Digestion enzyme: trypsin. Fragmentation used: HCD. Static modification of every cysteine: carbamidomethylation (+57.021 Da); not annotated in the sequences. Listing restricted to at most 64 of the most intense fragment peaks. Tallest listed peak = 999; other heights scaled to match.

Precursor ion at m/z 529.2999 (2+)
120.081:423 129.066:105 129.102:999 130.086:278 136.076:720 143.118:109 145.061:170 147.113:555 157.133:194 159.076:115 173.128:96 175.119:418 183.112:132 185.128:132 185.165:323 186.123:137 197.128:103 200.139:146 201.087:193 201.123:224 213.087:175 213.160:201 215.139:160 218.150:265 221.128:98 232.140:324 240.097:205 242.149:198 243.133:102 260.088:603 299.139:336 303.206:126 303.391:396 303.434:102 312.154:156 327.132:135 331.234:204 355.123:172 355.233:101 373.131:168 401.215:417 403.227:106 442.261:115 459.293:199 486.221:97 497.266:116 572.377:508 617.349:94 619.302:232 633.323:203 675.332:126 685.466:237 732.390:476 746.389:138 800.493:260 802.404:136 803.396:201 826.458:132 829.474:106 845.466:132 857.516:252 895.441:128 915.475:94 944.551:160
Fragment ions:
147.11: y_1
218.15: y_2
331.23: y_3
459.29: y_4
572.38: y_5
685.47: y_6
800.49: y_7
857.52: y_8
944.55: y_9
201.09: b_2
373.13: b_4
486.22: b_5
129.10: y_1-H2O
130.09: y_1-NH3
200.14: y_2-H2O
201.12: y_2-NH3
442.26: y_4-NH3
240.10: b_3-H2O
355.12: b_4-H2O
260.09: int(SGD)
355.23: int(ILQ)
Likeliest peptide: [Acetyl]-ASGDILQIAK
Probability: 99%
Modified residues: acetylation on the N-terminus
Theoretical neutral mass: 1056.5815 Da
Intensity explained: 41%
Bonds covered: 9 of 9
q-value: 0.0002
Order not fixed by the main ion series: none